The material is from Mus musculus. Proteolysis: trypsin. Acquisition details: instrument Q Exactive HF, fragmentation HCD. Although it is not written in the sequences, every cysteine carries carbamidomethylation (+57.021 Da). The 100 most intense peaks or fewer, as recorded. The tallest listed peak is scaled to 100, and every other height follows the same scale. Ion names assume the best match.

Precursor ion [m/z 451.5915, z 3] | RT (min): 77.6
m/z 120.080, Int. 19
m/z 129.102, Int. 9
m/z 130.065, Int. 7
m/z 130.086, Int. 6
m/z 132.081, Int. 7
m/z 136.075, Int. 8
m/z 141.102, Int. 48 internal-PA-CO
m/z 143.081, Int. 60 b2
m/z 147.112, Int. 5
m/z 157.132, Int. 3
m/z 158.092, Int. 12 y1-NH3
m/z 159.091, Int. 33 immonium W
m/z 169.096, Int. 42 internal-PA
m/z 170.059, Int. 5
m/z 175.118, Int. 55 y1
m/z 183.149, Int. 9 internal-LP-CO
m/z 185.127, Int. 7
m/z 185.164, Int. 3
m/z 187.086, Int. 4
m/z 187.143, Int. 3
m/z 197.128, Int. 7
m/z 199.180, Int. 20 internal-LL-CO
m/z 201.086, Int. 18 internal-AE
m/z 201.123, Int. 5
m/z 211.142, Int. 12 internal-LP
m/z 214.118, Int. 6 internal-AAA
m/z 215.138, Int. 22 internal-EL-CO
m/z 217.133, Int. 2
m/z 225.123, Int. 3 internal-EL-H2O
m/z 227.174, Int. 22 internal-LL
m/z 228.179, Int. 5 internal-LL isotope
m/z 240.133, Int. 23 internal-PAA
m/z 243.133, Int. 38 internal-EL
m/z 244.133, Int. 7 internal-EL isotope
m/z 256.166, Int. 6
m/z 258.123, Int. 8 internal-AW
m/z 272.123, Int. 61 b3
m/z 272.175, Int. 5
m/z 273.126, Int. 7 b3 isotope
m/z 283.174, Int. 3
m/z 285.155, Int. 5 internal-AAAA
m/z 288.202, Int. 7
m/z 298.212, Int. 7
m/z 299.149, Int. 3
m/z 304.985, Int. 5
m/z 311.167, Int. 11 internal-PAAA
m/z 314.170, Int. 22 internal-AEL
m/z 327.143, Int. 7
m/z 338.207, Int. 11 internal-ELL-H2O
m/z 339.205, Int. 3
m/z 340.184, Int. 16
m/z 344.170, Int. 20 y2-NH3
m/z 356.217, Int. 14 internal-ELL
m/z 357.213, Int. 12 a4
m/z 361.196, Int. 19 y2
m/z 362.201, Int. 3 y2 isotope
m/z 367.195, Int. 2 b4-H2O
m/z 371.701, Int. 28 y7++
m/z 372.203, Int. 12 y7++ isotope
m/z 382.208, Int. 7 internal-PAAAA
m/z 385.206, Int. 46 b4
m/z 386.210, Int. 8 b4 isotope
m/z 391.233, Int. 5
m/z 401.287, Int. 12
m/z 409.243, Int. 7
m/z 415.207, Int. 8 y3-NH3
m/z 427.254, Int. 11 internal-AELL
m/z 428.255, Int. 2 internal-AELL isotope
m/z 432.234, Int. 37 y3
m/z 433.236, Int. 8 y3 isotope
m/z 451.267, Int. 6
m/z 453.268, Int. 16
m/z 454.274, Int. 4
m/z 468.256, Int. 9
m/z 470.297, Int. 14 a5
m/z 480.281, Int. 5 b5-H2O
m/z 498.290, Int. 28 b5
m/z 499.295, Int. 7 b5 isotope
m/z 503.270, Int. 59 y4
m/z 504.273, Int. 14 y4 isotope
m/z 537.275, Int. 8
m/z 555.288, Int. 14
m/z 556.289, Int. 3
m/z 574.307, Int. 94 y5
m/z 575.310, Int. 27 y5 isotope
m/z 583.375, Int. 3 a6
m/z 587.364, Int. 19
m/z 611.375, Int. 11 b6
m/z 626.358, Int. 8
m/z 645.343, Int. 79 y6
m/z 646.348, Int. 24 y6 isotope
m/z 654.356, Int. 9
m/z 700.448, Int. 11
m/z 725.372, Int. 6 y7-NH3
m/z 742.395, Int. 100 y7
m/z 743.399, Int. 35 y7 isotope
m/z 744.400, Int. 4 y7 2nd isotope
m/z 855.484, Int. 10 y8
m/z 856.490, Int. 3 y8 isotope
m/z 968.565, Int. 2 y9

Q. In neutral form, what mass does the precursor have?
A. By the relation M = (m/z − 1.00728) × 3, M is 1351.753 Da.

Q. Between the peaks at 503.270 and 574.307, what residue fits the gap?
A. Peak-to-peak difference 71.037; matches alanine (A), residue mass 71.037.

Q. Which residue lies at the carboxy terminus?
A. R, that is, arginine.

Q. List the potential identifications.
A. {"AAELLLPAAAAWR": "99%"}

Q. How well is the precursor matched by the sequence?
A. m/z calculated: 451.5943. Resulting error: -6.3 ppm.